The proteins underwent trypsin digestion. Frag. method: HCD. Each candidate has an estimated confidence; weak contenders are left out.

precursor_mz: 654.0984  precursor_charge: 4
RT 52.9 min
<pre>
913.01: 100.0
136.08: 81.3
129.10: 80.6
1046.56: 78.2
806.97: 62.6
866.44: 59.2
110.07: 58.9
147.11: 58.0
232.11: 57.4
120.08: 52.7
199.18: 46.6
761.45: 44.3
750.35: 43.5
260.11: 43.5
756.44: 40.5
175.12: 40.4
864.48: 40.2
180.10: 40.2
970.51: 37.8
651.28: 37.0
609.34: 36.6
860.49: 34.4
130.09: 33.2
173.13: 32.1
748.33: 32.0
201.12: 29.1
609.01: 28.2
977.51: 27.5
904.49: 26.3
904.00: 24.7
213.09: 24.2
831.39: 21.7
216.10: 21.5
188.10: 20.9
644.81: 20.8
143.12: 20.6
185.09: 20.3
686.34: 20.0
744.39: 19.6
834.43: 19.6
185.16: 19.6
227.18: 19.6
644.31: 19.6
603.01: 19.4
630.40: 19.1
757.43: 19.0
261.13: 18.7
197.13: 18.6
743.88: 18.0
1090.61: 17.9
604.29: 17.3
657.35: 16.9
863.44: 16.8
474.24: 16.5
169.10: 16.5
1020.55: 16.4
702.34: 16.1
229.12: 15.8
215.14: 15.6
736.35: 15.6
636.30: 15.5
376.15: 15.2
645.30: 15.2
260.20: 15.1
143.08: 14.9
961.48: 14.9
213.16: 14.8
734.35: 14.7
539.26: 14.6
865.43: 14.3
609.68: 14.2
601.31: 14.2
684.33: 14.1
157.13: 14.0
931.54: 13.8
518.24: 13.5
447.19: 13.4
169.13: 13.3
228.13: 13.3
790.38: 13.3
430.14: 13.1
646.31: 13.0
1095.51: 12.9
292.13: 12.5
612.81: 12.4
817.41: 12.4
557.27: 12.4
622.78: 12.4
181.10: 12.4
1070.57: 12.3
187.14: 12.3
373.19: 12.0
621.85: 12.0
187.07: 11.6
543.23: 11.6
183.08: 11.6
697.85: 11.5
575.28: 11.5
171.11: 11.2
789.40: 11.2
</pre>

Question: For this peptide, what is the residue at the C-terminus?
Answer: K = lysine.

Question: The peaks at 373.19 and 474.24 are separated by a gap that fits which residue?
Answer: That is a gap of 101.05, so it matches threonine (T) (residue mass 101.05).

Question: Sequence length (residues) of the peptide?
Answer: Length: 23 residues.

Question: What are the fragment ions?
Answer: 129.10 = y1-H2O, 130.09 = y1-NH3, 147.11 = y1, 232.11 = a2, 260.11 = b2, 260.20 = y2, 373.19 = b3, 474.24 = b4, 557.27 = b5-H2O, 609.01 = y16+++, 609.34 = y16+++ iso1, 756.44 = y13++, 806.97 = y14++, 864.48 = y15++, 904.00 = y16-H2O++, 904.49 = y16-NH3++, 913.01 = y16++, 970.51 = y17++, 1070.57 = y19++

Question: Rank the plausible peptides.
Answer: {"C(+57.02)VLTTVDPDTGIIDRKEPLETLK": 0.99}

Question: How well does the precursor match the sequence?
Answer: Theory gives m/z 654.1006; the error is then -3.3 ppm.